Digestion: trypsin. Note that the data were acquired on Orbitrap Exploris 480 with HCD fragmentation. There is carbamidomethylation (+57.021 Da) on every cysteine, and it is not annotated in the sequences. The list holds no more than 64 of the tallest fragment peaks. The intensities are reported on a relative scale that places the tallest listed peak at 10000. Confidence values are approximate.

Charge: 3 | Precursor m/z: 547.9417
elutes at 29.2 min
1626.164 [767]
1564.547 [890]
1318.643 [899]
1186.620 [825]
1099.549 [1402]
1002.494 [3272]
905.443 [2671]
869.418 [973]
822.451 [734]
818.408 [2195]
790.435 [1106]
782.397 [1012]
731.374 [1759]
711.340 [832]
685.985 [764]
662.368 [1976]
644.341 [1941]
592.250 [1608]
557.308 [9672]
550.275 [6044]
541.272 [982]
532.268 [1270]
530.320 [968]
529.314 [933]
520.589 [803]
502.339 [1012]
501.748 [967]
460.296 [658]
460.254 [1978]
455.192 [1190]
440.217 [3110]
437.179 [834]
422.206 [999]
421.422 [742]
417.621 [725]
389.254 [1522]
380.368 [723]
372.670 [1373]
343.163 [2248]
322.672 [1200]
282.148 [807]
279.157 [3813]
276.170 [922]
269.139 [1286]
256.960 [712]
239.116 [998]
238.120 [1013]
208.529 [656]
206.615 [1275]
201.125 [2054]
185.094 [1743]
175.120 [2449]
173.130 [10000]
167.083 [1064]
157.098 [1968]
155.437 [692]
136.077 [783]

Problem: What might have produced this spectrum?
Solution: SLPSASPPSSSSPGVER (prob. 0.99)

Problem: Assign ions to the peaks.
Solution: a2 173.130, y5 557.308, y11++ 550.275, y5++ 279.157, y10 1002.494, int PSASP 440.217, y9 905.443, y1 175.120, int PSAS 343.163, y8 818.408, b2 201.125, y4 460.254, int GV 157.098, y6 644.341, y7 731.374, int PS 185.094, y11 1099.549, y6++ 322.672, int PS-H2O 167.083, y11-H2O++ 541.272, y10++ 501.748, int SPP 282.148

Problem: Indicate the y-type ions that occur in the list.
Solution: y1, y4, y5, y6, y7, y8, y9, y10 and y11.

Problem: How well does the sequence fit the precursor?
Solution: Calculated m/z 547.9408 implies an error of +1.6 ppm.

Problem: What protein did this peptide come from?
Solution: Ataxin-2-like protein (LOC113495904, A0A7E5VQT9), residues 520 to 536.

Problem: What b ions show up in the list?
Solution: b2.